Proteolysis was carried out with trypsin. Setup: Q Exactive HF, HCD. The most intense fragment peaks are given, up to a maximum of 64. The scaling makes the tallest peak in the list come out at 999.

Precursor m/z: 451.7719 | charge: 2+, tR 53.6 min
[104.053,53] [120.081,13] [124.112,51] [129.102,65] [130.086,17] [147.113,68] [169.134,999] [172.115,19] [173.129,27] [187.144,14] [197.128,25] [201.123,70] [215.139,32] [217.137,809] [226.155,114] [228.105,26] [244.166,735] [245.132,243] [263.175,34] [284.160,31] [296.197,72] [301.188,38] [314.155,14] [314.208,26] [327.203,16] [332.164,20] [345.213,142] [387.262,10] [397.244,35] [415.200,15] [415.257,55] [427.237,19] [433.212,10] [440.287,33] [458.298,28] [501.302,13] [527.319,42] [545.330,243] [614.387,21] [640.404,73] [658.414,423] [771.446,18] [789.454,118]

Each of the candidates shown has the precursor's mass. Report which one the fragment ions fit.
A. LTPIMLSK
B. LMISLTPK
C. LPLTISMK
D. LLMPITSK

The answer is B, LMISLTPK.

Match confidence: almost certain, 99%
Fragment annotation: a2 = 217.137, y2 = 244.166, y6 = 658.414, b2 = 245.132, y5 = 545.330, y3 = 345.213, y7 = 789.454, y2-H2O = 226.155, y6-H2O = 640.404, ISL-H2O internal = 296.197, IS internal = 201.123, y1 = 147.113, y1-H2O = 129.102, ISLT internal = 415.257, imm. M = 104.053, y5-H2O = 527.319, y4-H2O = 440.287, LT internal = 215.139, y4 = 458.298, IS-CO internal = 173.129, ISL internal = 314.208, LT-H2O internal = 197.128, MIS internal = 332.164, b4-H2O = 427.237, y7-H2O = 771.446, y1-NH3 = 130.086, y3-H2O = 327.203, MIS-H2O internal = 314.155, LT-CO internal = 187.144